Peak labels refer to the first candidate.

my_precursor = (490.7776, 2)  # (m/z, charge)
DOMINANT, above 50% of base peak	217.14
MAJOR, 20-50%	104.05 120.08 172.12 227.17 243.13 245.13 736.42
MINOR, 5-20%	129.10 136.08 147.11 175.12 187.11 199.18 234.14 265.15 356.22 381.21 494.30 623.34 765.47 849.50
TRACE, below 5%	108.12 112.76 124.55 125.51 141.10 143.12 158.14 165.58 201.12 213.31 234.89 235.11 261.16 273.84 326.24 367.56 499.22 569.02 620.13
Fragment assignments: 104.05 imm(M); 120.08 imm(F); 129.10 y1-H2O; 147.11 y1; 199.18 internal-IL-CO; 217.14 a2; 227.17 internal-IL; 234.14 y2; 235.11 internal-FS; 243.13 internal-LE; 245.13 b2; 261.16 internal-LF; 356.22 internal-ILE; 381.21 y3; 494.30 y4; 623.34 y5; 736.42 y6; 849.50 y7
ID: MILELFSK
Estimated confidence: 0.99
Mods: none
Precursor mass error: -0.6 ppm
Explained intensity: 70%
Taxon: Homo sapiens
Observed mass: 979.541 Da

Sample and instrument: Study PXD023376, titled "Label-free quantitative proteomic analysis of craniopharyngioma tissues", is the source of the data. The sample under study is from Homo sapiens. Sample conditions: material: tumor tissue; clinical group: papillary craniopharyngioma. The protease here was trypsin. Note that the data were acquired on Q Exactive Plus with HCD fragmentation.